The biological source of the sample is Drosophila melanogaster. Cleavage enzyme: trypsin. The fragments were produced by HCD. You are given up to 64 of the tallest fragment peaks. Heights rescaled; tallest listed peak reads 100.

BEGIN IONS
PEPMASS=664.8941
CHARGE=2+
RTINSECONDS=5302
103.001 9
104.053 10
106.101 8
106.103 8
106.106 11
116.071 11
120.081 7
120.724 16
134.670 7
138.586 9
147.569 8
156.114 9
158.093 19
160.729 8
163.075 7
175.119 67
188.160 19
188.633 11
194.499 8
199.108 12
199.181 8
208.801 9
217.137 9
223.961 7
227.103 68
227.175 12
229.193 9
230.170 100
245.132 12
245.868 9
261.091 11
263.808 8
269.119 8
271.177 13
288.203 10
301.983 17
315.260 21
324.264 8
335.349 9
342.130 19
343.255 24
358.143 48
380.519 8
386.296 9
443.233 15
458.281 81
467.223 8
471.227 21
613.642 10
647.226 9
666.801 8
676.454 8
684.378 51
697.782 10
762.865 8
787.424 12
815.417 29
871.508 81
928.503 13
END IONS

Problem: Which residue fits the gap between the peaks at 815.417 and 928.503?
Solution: The gap equals 113.086 and corresponds to leucine or isoleucine (L/I), which has a residue mass of 113.084.

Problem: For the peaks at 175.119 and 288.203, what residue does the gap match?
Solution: Measured gap 113.084 versus residue mass 113.084: a match to leucine or isoleucine (L/I).

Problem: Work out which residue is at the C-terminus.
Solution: The residue is arginine (R).

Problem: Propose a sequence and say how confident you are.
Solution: [TMT6plex]-LDPEMILLR, 99%

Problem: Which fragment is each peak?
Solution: 104.053 is imm M | 158.093 is y1-17 | 175.119 is y1 | 230.170 is intact tag | 271.177 is y2-17 | 288.203 is y2 | 315.260 is a1 | 342.130 is int. DPE | 343.255 is b1 | 358.143 is int. PEM | 458.281 is b2 | 471.227 is int. PEMI | 684.378 is b4 | 787.424 is a5 | 815.417 is b5 | 871.508 is y7 | 928.503 is b6

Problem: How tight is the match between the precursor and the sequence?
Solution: theoretical_mz=664.8941; error=0.0 ppm.

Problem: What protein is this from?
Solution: Transcription initiation factor TFIID subunit 2 (Taf2, Q24325), residues 633 to 641.

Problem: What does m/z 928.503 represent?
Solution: The signal at m/z 928.503 corresponds to b6, namely the first 6 residues (LDPEMI), charge 1+.